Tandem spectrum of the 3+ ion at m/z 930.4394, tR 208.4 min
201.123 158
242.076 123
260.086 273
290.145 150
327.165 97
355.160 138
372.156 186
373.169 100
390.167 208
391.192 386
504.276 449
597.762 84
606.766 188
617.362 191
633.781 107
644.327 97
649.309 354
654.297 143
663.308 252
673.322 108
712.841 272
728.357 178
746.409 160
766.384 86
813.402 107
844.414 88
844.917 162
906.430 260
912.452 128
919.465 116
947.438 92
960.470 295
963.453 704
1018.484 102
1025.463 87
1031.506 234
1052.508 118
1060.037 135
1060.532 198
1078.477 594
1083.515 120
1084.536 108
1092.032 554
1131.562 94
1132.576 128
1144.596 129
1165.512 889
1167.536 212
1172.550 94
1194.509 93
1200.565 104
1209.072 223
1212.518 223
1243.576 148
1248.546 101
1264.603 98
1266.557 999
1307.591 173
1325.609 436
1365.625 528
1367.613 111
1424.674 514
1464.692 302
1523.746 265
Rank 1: DGSLSAQWEHTLVVTSDGC(+57.02)EILTDR
Conf.: medium
Other possibilities: DGSLSAQWEHTVLVTSDGC(+57.02)EILTDR, very low
Measured neutral mass: 2788.296 Da
Interpreted peaks (top candidate):
y11	1266.557
y10	1165.512
y8	963.453
y9	1078.477
y12	1365.625
b13	1424.674
y4	504.276
b12	1325.609
y3	391.192
y13	1464.692
b3	260.086
b13 2+	712.841
b14	1523.746
y7	906.430
b12 2+	663.308
y21 2+	1209.072
b11	1212.518
y5	617.362
b11 2+	606.766
b12-H2O	1307.591
internal-SL	201.123
y2	290.145
b12-H2O 2+	654.297
b4-H2O	355.160
b3-H2O	242.076
y11 2+	633.781
y21-NH3 2+	1200.565
y11-H2O	1248.546
b4	373.169
b11-H2O	1194.509
b11-H2O 2+	597.762

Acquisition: Digestion protease: trypsin. Instrument: Q Exactive, HCD.